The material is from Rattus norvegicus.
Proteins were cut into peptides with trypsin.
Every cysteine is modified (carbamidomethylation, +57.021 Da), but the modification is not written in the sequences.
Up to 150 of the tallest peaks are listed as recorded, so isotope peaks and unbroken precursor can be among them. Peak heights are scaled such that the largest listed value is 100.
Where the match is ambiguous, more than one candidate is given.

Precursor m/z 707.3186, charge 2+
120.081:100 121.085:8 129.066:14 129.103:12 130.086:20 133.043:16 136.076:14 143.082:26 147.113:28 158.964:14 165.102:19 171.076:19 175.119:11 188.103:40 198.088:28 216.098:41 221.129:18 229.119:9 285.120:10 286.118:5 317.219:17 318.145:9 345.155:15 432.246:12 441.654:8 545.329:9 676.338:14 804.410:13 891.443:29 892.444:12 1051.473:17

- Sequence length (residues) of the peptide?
  The peptide is 13 residues long.

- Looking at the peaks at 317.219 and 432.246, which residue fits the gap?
  Subtraction gives 115.027, which matches the residue mass of asparagine (N) with deamidation (115.027).

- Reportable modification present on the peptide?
  Yes. The peptide carries the following: deamidation on N10.

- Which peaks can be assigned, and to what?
  * 147.113 = y1
* 317.219 = y3
* 432.246 = y4
* 545.329 = y5
* 804.410 = y8
* 891.443 = y9
* 1051.473 = y10
* 216.098 = b2
* 129.103 = y1-H2O
* 130.086 = y1-NH3
* 198.088 = b2-H2O
* 345.155 = b3-H2O
* 188.103 = a2
* 229.119 = int(DL)
* 120.081 = immonium F
* 133.043 = immonium C(cam)
* 121.085 = immonium F iso1
* 892.444 = y9 iso1

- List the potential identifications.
  NTFCSGSDLN[Deamidated]AVK
Confidence: 0.99
Alternative assignments: -

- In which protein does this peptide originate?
  Ethylmalonyl-CoA decarboxylase (Echdc1, Q6AYG5), residues 101 to 113.

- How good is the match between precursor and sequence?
  Computed m/z 707.3194, giving -1.1 ppm error.

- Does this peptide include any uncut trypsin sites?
  Zero.

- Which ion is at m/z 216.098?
  Identity of m/z 216.098: b2 - the first 2 residues (NT), charge 1+.